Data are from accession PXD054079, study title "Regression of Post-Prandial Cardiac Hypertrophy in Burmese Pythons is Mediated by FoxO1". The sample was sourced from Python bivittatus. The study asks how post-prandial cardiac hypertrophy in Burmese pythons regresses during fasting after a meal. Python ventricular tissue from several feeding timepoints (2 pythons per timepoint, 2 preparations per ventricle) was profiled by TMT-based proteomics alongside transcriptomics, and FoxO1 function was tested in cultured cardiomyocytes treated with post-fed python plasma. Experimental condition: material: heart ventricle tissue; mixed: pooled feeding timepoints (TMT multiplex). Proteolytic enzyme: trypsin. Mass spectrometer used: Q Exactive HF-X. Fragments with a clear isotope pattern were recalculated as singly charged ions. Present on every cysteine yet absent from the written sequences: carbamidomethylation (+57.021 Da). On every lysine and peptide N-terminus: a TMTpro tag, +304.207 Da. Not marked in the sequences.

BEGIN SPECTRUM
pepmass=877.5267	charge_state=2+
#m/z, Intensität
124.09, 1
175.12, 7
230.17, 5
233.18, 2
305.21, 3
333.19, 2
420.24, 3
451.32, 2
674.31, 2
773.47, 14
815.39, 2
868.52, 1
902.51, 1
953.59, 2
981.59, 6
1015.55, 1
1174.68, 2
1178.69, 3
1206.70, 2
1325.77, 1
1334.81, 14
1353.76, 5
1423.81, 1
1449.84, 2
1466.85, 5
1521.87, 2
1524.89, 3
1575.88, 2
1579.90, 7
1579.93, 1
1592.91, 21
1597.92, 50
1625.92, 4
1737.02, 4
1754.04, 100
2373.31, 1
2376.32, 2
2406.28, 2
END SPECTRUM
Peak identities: 175.12 y1 +R | 773.47 y7 | 902.51 y8 +E | 1334.81 y9 +K | 420.24 b1 +D | 981.59 b3 +KE | 1206.70 b6 +PGA | 1353.76 b7 +F | 1466.85 b8 +I | 1579.93 b9 +I | 953.59 a3 | 1325.77 a7 | 868.52 precursor-H2O++ | 1754.04 precursor | 305.21 tag ion
Best candidate: DKEPGAFIIR
How sure: secure, 99%
PTMs: only the fixed ones | Formula: C68[13C]14H134N16[15N]4O21 | Monoisotopic mass: 1753.0384 Da | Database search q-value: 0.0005 | Stretches of unproven order: P4-A6